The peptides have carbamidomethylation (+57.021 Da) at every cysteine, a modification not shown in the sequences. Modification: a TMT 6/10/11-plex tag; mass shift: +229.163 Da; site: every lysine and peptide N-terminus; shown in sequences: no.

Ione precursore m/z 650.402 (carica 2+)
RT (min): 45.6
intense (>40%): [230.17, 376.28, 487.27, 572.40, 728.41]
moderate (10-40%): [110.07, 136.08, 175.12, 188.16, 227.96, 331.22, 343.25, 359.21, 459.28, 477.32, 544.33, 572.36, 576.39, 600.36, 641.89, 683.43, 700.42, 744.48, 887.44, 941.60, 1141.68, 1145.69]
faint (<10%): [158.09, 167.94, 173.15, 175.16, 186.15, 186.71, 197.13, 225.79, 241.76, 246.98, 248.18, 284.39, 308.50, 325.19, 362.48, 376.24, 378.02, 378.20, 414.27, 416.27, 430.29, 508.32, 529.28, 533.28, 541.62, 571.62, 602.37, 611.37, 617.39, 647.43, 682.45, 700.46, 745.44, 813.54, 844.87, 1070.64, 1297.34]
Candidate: EQIQPVK 95%
Matched intensity: 61%; Backbone bonds with an ion: 5 of 6; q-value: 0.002; Organism: Drosophila melanogaster; Measured neutral mass: 1298.789 Da
Marked peaks: 376.28: y1 | 572.40: y3 | 700.46: y4 | 813.54: y5 | 941.60: y6 | 359.21: b1 | 487.27: b2 | 600.36: b3 | 728.41: b4 | 682.45: y4-H2O | 683.43: y4-NH3 | 331.22: a1 | 459.28: a2 | 572.36: a3 | 700.42: a4 | 641.89: prec-NH3++ | 197.13: internal PV | 325.19: internal QPV | 230.17: whole tag

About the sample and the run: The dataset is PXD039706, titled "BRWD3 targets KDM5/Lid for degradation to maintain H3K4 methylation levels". The sample comes from Drosophila melanogaster. Recorded for this sample: material: embryos; time: 18-24 h after egg laying; extract: anti-HA immunoprecipitation; mixed conditions: BRWD3-HA IP and Oregon-R control IP, 3 replicates each. Enzyme: trypsin. Peptides were fragmented with HCD and the spectra were recorded on Orbitrap Fusion.